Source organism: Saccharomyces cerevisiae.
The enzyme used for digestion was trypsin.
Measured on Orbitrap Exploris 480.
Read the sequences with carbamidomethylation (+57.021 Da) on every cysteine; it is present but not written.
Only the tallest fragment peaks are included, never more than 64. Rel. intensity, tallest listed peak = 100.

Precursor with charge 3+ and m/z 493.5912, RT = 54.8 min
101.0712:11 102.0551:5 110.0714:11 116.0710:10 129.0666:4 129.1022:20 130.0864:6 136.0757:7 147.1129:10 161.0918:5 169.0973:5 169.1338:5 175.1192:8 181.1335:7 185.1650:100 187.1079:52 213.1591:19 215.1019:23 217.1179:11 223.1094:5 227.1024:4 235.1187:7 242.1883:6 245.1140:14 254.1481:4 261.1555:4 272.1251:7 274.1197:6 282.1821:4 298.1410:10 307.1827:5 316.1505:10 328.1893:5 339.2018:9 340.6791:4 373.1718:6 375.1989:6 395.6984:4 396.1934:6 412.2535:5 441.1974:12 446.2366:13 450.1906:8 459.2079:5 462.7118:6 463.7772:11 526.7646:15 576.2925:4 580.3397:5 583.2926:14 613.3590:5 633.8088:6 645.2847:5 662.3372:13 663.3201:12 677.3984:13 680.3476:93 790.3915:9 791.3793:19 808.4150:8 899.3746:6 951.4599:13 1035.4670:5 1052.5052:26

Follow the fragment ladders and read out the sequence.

Precursor record: m/z 493.5912 | charge 3+ | neutral mass 1477.752 Da.

Start at 19.018 (water plus a proton) and follow the y series from the C-terminus:
y1 147.1129: +128.0951 = K
y2 261.1555: +114.0426 = N
y3 375.1989: +114.0434 = N
y4 446.2366: +71.0377 = A
y5 583.2926: +137.0560 = H
y6 680.3476: +97.0550 = P
y7 808.4150: +128.0674 = Q
y8 951.4599: +143.0449 = E(+14.02)
y9 1052.5052: +101.0453 = T
MH+ minus the last y ion: 426.25 = residues left unassigned

b series from the N-terminal end, starting value H+ (1.007):
b2 213.1591: +212.1518 = perhaps L/I + V (order unknown)
b3 328.1893: +115.0302 = D

Joining the ladders at b 328.1893 and y 1052.5052: 99.07 = V

These singly charged ions give only part of the sequence: (212.1518 Da)DVTE(+14.02)QPHANNK.

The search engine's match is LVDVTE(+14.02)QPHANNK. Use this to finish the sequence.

212.1518 = LV (calculated 212.152)
Whole peptide: calculated 1477.753 Da, measured 1477.752.

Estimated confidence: 0.90
Fragment ions: 101.0712 imm(Q) | 110.0714 imm(H) | 129.1022 y1-H2O | 130.0864 y1-NH3 | 147.1129 y1 | 185.1650 a2 | 187.1079 int VD-CO | 213.1591 b2 | 215.1019 int VD | 217.1179 int TE(+14.02)-CO | 227.1024 int TE(+14.02)-H2O | 235.1187 int PH | 245.1140 int TE(+14.02) | 261.1555 y2 | 272.1251 int E(+14.02)Q | 298.1410 int DVT-H2O | 316.1505 int DVT | 328.1893 b3 | 340.6791 y6^2+ | 373.1718 int TE(+14.02)Q | 375.1989 y3 | 396.1934 y7-NH3^2+ | 446.2366 y4 | 459.2079 int DVTE(+14.02) | 526.7646 y9^2+ | 576.2925 y10^2+ | 583.2926 y5 | 633.8088 y11^2+ | 663.3201 y6-NH3 | 680.3476 y6 | 791.3793 y7-NH3 | 808.4150 y7 | 951.4599 y8 | 1035.4670 y9-NH3 | 1052.5052 y9